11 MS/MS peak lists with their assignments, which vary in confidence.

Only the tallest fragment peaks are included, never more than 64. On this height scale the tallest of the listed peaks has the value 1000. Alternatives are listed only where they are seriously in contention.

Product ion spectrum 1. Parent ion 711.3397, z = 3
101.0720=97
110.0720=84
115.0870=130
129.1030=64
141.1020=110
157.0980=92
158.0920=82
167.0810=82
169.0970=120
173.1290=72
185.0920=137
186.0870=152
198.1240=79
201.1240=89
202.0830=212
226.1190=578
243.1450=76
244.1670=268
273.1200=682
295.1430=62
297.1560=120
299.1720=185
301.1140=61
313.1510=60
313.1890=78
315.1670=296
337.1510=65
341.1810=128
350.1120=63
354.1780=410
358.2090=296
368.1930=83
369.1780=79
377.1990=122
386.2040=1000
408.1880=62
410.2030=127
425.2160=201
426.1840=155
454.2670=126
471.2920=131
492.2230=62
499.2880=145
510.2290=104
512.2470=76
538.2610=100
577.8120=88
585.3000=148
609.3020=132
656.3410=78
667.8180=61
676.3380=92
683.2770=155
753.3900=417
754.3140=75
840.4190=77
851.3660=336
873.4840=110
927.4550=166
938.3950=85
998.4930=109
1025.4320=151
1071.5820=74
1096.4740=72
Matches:
* ISNAIPSPQQASSPAGSQS[Phospho]PK	98%
Calculated mass: 2130.9947 Da
Bond coverage: 11 of 20
Ion assignments:
mz,ion
244.1670,y2
683.2770,y6
754.3140,y7
851.3660,y8
426.1840,y8++
938.3950,y9
1025.4320,y10
1096.4740,y11
201.1240,b2
315.1670,b3
386.2040,b4
499.2880,b5
129.1030,y1-H2O
313.1890,y3-H3PO4
157.0980,y3-H3PO4++
585.3000,y6-H3PO4
656.3410,y7-H3PO4
753.3900,y8-H3PO4
377.1990,y8-H3PO4++
840.4190,y9-H3PO4
927.4550,y10-H3PO4
998.4930,y11-H3PO4
676.3380,y14-H3PO4++
297.1560,b3-H2O
368.1930,b4-H2O
369.1780,b4-NH3
173.1290,a2
358.2090,a4
471.2920,a5
141.1020,int PA-CO
158.0920,int NA-CO
167.0810,int PS-H2O
169.0970,int PA
185.0920,int PS
186.0870,int NA
198.1240,int PQ-CO
202.0830,int SN
226.1190,int PQ
273.1200,int SNA
295.1430,int SPQ-H2O
299.1720,int NAI
313.1510,int SPQ
354.1780,int PQQ
410.2030,int PSPQ
425.2160,int PQQA
512.2470,int PQQAS
538.2610,int PSPQQ
609.3020,int PSPQQA
101.0720,imm Q

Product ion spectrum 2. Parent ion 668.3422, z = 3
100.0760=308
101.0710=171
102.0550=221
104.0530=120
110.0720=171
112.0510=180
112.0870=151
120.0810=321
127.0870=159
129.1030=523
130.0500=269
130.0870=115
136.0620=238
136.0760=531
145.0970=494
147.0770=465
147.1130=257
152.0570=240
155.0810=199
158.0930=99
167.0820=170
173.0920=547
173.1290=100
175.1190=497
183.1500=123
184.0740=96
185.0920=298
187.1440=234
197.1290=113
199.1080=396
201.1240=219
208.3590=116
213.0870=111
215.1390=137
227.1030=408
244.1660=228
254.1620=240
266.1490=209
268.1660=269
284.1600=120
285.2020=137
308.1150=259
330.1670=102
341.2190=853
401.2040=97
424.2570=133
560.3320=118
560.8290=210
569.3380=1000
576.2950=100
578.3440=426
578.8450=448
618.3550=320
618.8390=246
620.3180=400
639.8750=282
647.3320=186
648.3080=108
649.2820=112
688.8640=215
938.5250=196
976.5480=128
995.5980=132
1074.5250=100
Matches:
* ATLDPEPSVSSVAKVT[Phospho]PPK	75%
* ATLDPEPSVS[Phospho]SVAKVTPPK	5%
* ATLDPEPSVSS[Phospho]VAKVTPPK	5%
The fragments leave the site open.
Ion assignments (best match):
mz,ion
147.1130,y1
244.1660,y2
341.2190,y3
688.8640,y13++
173.0920,b2
401.2040,b4
129.1030,y1-H2O
130.0870,y1-NH3
424.2570,y4-H3PO4
995.5980,y10-H3PO4
639.8750,y13-H3PO4++
155.0810,b2-H2O
268.1660,b3-H2O
145.0970,a2
266.1490,int PSV-H2O
284.1600,int PSV
330.1670,int TLD
102.0550,imm E

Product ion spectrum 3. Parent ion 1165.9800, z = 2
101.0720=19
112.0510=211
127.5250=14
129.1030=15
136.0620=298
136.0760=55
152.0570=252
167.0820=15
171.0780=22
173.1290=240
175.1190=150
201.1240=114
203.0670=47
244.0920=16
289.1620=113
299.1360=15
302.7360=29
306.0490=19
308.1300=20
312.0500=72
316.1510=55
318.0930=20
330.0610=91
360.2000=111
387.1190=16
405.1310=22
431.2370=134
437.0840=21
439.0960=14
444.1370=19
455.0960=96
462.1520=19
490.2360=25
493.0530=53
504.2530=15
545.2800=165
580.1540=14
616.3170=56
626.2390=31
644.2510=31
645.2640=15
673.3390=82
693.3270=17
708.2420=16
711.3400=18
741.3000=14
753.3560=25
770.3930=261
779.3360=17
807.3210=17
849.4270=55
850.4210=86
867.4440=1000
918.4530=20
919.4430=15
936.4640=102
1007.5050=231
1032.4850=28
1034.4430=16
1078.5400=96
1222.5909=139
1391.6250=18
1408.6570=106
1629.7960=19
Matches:
* TVDSDSGYGEGSAAS[Phospho]PPGANAANR	99%
Calculated mass: 2329.9448 Da
Bond coverage: 12 of 23
Ion assignments:
mz,ion
175.1190,y1
289.1620,y2
360.2000,y3
431.2370,y4
545.2800,y5
616.3170,y6
673.3390,y7
770.3930,y8
867.4440,y9
1034.4430,y10
201.1240,b2
316.1510,b3
850.4210,y9-NH3
936.4640,y10-H3PO4
1007.5050,y11-H3PO4
1078.5400,y12-H3PO4
1222.5909,y14-H3PO4
1408.6570,y16-H3PO4
644.2510,b7-H2O
807.3210,b8-H2O
173.1290,a2
203.0670,int DS
244.0920,int GEG
318.0930,int DSD
136.0760,imm Y

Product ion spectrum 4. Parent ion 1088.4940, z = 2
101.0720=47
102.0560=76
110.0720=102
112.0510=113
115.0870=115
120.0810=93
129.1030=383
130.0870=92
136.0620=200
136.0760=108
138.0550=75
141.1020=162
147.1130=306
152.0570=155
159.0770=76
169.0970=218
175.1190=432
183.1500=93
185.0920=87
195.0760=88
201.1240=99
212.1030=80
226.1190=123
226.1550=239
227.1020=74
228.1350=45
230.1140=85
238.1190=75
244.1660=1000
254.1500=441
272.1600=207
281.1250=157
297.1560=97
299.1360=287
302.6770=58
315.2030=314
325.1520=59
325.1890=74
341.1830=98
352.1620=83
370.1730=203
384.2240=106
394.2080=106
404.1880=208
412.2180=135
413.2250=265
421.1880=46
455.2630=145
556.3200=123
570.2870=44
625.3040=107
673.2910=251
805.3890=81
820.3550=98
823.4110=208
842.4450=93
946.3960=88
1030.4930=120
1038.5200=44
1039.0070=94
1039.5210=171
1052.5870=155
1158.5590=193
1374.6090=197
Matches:
* ASILSADTDGPHS[Phospho]ASEEIAPK	40%
* ASILSADTDGPHSAS[Phospho]EEIAPK	25%
* ASILSADT[Phospho]DGPHSASEEIAPK	15%
* ASILS[Phospho]ADTDGPHSASEEIAPK	5%
The fragments leave the site open.
Ion assignments (best match):
mz,ion
147.1130,y1
244.1660,y2
315.2030,y3
159.0770,b2
272.1600,b3
129.1030,y1-H2O
130.0870,y1-NH3
226.1550,y2-H2O
254.1500,b3-H2O
102.0560,imm E
110.0720,imm H

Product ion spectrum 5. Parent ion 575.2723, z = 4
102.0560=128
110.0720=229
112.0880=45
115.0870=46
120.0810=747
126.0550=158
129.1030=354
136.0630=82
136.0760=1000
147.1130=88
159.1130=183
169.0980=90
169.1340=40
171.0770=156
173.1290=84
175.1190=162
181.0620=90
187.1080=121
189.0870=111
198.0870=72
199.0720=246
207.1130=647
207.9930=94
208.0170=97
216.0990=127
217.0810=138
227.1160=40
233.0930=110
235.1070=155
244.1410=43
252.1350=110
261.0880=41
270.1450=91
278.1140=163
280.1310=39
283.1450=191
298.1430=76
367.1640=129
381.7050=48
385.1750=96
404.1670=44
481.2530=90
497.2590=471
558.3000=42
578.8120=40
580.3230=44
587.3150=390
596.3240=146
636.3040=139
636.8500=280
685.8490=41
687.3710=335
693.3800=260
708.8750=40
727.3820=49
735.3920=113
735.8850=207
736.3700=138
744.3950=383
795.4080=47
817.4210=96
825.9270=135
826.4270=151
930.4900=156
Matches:
* ESVSFYNTVSRPAS[Phospho]PVGGHRA	99%
Calculated mass: 2297.0590 Da
Bond coverage: 7 of 20
Ion assignments:
mz,ion
497.2590,y5
596.3240,y6
693.3800,y7
636.3040,y12++
685.8490,y13++
736.3700,y14++
217.0810,b2
381.7050,y8-H3PO4++
930.4900,y10-H3PO4
587.3150,y12-H3PO4++
636.8500,y13-H3PO4++
687.3710,y14-H3PO4++
744.3950,y15-H3PO4++
825.9270,y16-H3PO4++
199.0720,b2-H2O
298.1430,b3-H2O
385.1750,b4-H2O
102.0560,a1
189.0870,a2
159.1130,int SV-CO
169.0980,int PA
187.1080,int SV
198.0870,int NT-H2O
207.1130,int SF-CO
216.0990,int NT
235.1070,int SF
244.1410,int SR
278.1140,int YN
110.0720,imm H
112.0880,imm R-NH3
120.0810,imm F
136.0760,imm Y
826.4270,y16-H3PO4++ iso1

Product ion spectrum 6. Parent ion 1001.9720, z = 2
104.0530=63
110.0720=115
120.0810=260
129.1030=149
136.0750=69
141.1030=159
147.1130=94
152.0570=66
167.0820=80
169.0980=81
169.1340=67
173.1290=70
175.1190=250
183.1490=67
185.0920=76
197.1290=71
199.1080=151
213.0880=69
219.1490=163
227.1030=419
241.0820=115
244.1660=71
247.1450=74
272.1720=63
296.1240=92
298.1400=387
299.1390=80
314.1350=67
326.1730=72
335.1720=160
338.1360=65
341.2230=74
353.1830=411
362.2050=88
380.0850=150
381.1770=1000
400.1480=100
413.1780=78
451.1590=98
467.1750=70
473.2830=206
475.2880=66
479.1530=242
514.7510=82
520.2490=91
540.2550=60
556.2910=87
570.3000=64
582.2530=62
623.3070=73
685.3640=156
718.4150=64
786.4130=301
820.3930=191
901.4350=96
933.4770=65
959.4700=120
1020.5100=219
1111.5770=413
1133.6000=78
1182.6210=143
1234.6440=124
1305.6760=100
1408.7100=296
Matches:
* QTS[Phospho]VVPEAPLDTPDNALR	85%
* none of these	15%
Calculated mass: 2001.9409 Da
Bond coverage: 8 of 17
Ion assignments:
mz,ion
175.1190,y1
473.2830,y4
685.3640,y6
786.4130,y7
901.4350,y8
1111.5770,y10
556.2910,y10++
1182.6210,y11
1408.7100,y13
570.3000,y5-H2O
213.0880,b2-NH3
299.1390,b3-H3PO4
380.0850,b3-NH3
479.1530,b4-NH3
296.1240,int DTP-H2O
298.1400,int PEA
314.1350,int DTP
326.1730,int VPE
623.3070,int PEAPLD

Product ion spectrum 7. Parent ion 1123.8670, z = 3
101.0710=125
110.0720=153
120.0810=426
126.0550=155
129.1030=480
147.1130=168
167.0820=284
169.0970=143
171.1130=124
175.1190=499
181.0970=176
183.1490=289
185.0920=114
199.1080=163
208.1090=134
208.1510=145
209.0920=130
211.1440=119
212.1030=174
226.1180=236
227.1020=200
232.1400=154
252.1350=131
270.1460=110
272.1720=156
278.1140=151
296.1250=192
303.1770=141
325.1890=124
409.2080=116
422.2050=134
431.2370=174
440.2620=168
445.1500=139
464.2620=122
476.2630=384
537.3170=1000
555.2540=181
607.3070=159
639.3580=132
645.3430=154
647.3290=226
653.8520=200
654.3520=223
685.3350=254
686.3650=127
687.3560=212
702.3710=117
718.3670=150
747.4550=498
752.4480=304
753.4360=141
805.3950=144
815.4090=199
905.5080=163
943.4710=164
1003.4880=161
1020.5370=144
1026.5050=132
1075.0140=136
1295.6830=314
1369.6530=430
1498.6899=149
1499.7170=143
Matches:
* QPVDKKPETGTIDLTGT[Phospho]DDEEDSAPLPPAPR	25%
* QPVDKKPETGTIDLT[Phospho]GTDDEEDSAPLPPAPR	25%
* QPVDKKPET[Phospho]GTIDLTGTDDEEDSAPLPPAPR	20%
* QPVDKKPETGT[Phospho]IDLTGTDDEEDSAPLPPAPR	20%
The fragments leave the site open.
Ion assignments (best match):
mz,ion
175.1190,y1
272.1720,y2
440.2620,y4
537.3170,y5
747.4550,y7
905.5080,y9
1020.5370,y10
226.1180,b2
325.1890,b3
208.1090,b2-H2O
209.0920,b2-NH3
422.2050,b4-H2O
101.0710,a1

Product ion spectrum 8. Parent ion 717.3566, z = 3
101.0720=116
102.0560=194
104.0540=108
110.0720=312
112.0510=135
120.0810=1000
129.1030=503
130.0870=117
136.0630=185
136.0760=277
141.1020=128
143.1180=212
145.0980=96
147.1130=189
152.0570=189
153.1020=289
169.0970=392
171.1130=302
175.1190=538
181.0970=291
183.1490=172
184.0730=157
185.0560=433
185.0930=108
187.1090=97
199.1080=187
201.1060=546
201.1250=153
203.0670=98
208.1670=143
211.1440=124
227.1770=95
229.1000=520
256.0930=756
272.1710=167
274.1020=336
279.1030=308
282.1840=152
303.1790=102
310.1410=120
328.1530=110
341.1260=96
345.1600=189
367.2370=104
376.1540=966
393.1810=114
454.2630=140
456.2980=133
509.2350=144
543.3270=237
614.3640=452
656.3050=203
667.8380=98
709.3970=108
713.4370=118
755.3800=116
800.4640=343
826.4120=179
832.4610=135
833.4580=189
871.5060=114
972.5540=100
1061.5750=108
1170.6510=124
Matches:
* DSAFPALPT[Phospho]PTTASVASPLAR	95%
Calculated mass: 2149.0457 Da
Bond coverage: 11 of 20
Ion assignments:
mz,ion
175.1190,y1
456.2980,y4
543.3270,y5
272.1710,y5++
614.3640,y6
713.4370,y7
800.4640,y8
871.5060,y9
972.5540,y10
1170.6510,y12
203.0670,b2
274.1020,b3
185.0560,b2-H2O
256.0930,b3-H2O
282.1840,int PAL
120.0810,imm F

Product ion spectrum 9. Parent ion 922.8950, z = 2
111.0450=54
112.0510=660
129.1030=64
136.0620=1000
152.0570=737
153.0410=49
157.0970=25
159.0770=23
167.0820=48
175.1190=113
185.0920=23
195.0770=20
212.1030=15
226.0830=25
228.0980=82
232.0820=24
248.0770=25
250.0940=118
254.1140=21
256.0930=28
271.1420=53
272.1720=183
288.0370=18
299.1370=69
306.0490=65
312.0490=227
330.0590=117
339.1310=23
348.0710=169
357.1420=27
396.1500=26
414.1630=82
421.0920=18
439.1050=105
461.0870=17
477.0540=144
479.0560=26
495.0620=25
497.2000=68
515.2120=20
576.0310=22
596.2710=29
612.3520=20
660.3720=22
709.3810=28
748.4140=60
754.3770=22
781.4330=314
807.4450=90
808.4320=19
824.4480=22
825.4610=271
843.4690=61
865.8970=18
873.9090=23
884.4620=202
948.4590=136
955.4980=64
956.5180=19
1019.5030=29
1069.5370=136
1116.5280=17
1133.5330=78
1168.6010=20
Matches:
* SASADT[Phospho]VNAPSNTQM[Oxidation]VR	55%
* SAS[Phospho]ADTVNAPSNTQM[Oxidation]VR	25%
* S[Phospho]ASADTVNAPSNTQM[Oxidation]VR	5%
The fragments leave the site open.
Ion assignments (best match):
mz,ion
175.1190,y1
948.4590,y8
1019.5030,y9
1133.5330,y10
159.0770,b2
884.4620,y8-CH4SO
955.4980,y9-CH4SO
1069.5370,y10-CH4SO
1116.5280,y10-NH3
228.0980,b3-H2O
299.1370,b4-H2O
414.1630,b5-H2O
515.2120,b6-H3PO4
873.9090,parent-H3PO4++

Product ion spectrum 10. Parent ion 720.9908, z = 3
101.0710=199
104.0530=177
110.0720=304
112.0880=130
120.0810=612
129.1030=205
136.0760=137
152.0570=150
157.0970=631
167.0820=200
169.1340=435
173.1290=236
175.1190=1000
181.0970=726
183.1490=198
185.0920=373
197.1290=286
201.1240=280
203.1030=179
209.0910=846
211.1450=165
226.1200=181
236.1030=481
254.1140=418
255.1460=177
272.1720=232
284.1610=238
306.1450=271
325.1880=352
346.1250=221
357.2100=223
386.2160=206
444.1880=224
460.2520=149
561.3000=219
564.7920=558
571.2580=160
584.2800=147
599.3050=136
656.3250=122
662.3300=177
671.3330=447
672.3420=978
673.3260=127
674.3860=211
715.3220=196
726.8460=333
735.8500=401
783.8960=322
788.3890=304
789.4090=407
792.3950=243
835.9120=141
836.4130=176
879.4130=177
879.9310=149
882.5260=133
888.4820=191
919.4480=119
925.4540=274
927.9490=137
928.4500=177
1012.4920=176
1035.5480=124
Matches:
* [Gln->pyro-Glu]-QPPSSIEGSS[Phospho]PSRPTMFHR	90%
Calculated mass: 2159.9460 Da
Bond coverage: 5 of 18
Ion assignments:
mz,ion
175.1190,y1
788.3890,y6
564.7920,y9++
209.0910,b2
306.1450,b3
673.3260,y5-H2O
599.3050,y10-H3PO4++
671.3330,y12-H3PO4++
735.8500,y13-H3PO4++
792.3950,y14-H3PO4++
835.9120,y15-H3PO4++
879.4130,y16-H3PO4++
927.9490,y17-H3PO4++
181.0970,a2
715.3220,parent-NH3+++
101.0710,imm Q
104.0530,imm M
110.0720,imm H
112.0880,imm R-NH3
120.0810,imm F
836.4130,y15-H3PO4++ iso1
928.4500,y17-H3PO4++ iso1

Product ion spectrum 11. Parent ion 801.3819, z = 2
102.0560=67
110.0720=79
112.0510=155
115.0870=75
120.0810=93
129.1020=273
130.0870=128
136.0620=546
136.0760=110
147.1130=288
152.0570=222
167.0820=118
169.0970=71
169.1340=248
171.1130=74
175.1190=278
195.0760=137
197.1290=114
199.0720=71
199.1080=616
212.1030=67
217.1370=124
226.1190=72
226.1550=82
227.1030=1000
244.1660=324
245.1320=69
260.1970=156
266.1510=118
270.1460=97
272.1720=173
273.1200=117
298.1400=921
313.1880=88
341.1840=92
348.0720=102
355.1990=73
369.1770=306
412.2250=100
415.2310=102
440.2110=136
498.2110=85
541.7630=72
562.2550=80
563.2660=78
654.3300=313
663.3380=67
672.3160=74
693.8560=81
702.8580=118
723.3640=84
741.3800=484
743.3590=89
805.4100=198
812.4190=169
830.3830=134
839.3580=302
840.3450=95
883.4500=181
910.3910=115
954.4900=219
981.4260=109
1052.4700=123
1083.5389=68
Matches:
* [Gln->pyro-Glu]-QIVPEAAAPTTES[Phospho]PK	80%
* none of these	20%
Ion assignments:
mz,ion
147.1130,y1
244.1660,y2
839.3580,y7
910.3910,y8
981.4260,y9
1052.4700,y10
129.1020,y1-H2O
130.0870,y1-NH3
226.1550,y2-H2O
313.1880,y3-H3PO4
741.3800,y7-H3PO4
812.4190,y8-H3PO4
883.4500,y9-H3PO4
954.4900,y10-H3PO4
1083.5389,y11-H3PO4
197.1290,a2
270.1460,int APT
298.1400,int PEA
341.1840,int AAPT
369.1770,int PEAA
102.0560,imm E

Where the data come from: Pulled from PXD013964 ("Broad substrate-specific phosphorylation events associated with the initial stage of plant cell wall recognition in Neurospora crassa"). Species of origin: Neurospora crassa. Digested with trypsin. Measurements were performed with Q Exactive as the instrument.